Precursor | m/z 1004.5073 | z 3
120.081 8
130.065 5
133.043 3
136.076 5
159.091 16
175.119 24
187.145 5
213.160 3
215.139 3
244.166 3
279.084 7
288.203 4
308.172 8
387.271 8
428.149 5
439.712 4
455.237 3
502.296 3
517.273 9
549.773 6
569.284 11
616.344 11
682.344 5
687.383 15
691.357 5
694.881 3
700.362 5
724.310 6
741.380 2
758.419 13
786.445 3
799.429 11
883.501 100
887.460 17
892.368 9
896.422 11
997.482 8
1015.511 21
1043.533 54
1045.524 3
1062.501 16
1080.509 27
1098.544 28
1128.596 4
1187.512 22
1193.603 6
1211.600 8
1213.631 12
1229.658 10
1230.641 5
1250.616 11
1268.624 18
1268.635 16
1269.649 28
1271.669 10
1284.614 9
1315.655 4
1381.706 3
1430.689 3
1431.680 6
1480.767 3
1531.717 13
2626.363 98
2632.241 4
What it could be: {"IH[Carbamidomethyl]FNPTETTIGIVTC[Carbamidomethyl]GGIC[Carbamidomethyl]PGLNDVIR": "65%", "[Carbamidomethyl]-IHFNPTETTIGIVTC[Carbamidomethyl]GGIC[Carbamidomethyl]PGLNDVIR": "10%", "none of these": "25%"}
Neutral mass: 3010.500 Da
Interpreted peaks, assuming the first: y1 = 175.119 | y2 = 288.203 | y3 = 387.271 | y4 = 502.296 | y5 = 616.344 | y7 = 786.445 | y8 = 883.501 | y9 = 1043.533 | y11 = 1213.631 | y13 = 1430.689 | y14 = 1531.717 | b2 = 308.172 | b3 = 455.237 | b4 = 569.284 | b7 = 896.422 | b8 = 997.482 | b9²⁺ = 549.773 | b10 = 1211.600 | b11 = 1268.624 | b12 = 1381.706 | b12²⁺ = 691.357 | b13 = 1480.767 | b7-H2O²⁺ = 439.712 | b9-H2O = 1080.509 | b10-H2O = 1193.603 | b11-H2O = 1250.616 | b12-H2O²⁺ = 682.344 | internal TI-CO = 187.145 | internal IV = 213.160 | internal TI = 215.139 | F immonium = 120.081 | C(cam) immonium = 133.043

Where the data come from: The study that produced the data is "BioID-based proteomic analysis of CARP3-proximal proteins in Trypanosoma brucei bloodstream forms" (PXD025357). Species sampled: Trypanosoma brucei. Experimental condition: material: cells; time: bloodstream form. Peptides were produced with trypsin as the protease. Spectra from Q Exactive. Where isotope peaks gave a fragment's charge, it was converted to its singly charged m/z.